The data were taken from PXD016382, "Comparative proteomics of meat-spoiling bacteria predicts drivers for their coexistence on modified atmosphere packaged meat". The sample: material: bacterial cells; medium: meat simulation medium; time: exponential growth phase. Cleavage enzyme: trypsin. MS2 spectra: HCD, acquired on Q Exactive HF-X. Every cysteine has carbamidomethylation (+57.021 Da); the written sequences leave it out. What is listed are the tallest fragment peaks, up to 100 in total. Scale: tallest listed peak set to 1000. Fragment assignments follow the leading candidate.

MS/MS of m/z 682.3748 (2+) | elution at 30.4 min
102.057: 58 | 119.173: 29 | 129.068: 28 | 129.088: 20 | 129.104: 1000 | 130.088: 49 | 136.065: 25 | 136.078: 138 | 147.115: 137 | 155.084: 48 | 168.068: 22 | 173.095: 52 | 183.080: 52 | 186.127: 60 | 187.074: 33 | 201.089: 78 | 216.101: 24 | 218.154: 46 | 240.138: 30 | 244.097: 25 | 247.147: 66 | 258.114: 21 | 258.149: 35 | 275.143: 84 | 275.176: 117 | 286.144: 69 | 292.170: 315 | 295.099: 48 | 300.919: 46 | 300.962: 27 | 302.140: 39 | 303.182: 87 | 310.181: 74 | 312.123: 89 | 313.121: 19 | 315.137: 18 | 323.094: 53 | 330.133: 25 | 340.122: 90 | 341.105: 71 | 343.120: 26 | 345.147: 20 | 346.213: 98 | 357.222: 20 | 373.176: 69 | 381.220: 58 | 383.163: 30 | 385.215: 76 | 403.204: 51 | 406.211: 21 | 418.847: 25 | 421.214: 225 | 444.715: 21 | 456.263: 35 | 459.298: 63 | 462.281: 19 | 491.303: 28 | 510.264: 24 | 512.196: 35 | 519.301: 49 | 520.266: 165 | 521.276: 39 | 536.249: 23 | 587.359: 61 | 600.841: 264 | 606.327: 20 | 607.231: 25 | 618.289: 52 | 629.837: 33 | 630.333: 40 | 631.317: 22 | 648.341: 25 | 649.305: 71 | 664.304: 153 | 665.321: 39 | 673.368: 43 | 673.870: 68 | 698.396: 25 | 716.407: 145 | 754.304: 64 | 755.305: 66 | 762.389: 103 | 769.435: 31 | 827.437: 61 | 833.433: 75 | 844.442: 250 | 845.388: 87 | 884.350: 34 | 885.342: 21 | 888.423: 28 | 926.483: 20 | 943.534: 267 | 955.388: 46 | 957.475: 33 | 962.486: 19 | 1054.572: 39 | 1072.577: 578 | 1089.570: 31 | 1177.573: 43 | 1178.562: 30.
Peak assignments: y1 147.12, y2 218.15, y3 275.18, y4 346.21, y5 459.30, y6 587.36, y7 716.41, y9 943.53, y10 1072.58, y11 2+ 600.84, b2 292.17, b3 421.21, b5 648.34, b9 1089.57, y1-H2O 129.10, y1-NH3 130.09, y3-NH3 258.15, y7-H2O 698.40, y8-NH3 827.44, y10-H2O 1054.57, b2-NH3 275.14, b3-H2O 403.20, b5-H2O 630.33, b5-NH3 631.32, b7-NH3 888.42, b7-NH3 2+ 444.72, prec-H2O 2+ 673.37, int(AG) 129.07, int(QE) 258.11, imm(E) 102.06, imm(Y) 136.08, prec-H2O 2+ isotope 673.87
Candidate: YKEVQEQLAGAK (0.99)
Mass error: +15.2 ppm; Matched intensity: 55%